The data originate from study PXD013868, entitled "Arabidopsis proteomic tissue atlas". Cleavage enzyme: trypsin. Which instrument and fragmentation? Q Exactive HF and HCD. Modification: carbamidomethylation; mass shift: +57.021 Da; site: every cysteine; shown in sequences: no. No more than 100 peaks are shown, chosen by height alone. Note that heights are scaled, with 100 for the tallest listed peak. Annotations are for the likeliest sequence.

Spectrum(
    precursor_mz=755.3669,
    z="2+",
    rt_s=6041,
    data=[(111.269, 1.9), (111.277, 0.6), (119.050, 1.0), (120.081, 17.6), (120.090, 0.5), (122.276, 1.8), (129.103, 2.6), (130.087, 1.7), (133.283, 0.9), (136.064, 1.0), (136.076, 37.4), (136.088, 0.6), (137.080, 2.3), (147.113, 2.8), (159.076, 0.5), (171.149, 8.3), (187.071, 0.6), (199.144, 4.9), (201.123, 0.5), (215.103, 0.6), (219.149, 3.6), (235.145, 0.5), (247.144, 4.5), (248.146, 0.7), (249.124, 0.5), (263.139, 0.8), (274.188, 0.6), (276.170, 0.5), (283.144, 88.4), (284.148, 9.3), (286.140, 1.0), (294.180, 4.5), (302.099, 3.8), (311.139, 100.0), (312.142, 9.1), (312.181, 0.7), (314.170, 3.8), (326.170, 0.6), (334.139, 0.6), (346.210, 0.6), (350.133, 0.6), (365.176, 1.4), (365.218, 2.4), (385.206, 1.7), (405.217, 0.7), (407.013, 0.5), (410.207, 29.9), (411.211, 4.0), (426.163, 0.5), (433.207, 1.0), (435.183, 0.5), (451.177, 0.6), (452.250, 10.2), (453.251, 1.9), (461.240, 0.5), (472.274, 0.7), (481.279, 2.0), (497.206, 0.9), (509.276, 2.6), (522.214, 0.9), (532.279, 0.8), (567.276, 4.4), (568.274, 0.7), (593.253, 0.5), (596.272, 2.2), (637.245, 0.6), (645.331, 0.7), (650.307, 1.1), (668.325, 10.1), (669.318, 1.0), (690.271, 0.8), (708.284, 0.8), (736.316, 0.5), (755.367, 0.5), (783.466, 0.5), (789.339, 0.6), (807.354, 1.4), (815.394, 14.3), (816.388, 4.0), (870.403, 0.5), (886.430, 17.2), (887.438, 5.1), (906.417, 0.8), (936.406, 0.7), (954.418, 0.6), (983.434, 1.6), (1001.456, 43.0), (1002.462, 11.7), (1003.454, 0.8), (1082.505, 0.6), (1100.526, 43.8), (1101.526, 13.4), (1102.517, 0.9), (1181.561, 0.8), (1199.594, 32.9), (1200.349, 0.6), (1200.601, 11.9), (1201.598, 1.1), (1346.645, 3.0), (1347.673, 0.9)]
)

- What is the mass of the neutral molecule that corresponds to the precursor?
  Taking the proton mass 1.00728 off the m/z and then multiplying by 2 gives 1508.719 Da.

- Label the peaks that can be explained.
  147.113 y1 +K | 294.180 y2 +F | 365.218 y3 +A | 452.250 y4 +S | 567.276 y5 +D | 668.325 y6 +T | 815.394 y7 +F | 886.430 y8 +A | 1001.456 y9 +D | 1100.526 y10 +V | 1199.594 y11 +V | 311.139 b2 +YF | 410.207 b3 +V | 509.276 b4 +V | 129.103 y1-H2O | 130.087 y1-NH3 | 276.170 y2-H2O | 1082.505 y10-H2O | 283.144 a2 | 481.279 a4 | 755.367 precursor²⁺ | 159.076 int. SA | 171.149 int. VV-CO | 187.071 int. DA | 199.144 int. VV | 215.103 int. VD | 219.149 int. FV-CO | 247.144 int. FV | 249.124 int. FT | 286.140 int. VDA | 314.170 int. VVD | 334.139 int. DAF | 346.210 int. FVV | 385.206 int. VVDA | 433.207 int. VDAF | 461.240 int. FVVD | 120.081 imm F | 136.076 imm Y | 137.080 imm Y 13C | 248.146 int. FV 13C | 284.148 a2 13C | 312.142 b2 13C | 411.211 b3 13C | 453.251 y4 13C | 887.438 y8 13C | 1002.462 y9 13C | 1101.526 y10 13C | 1200.601 y11 13C | 1201.598 y11 13C2

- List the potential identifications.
  YFVVDAFTDSAFK 0.99

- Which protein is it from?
  Uncharacterized protein (AN1_LOCUS17087, A0A654FLB8), residues 28 to 40 (other genes whose proteins hold it: 6).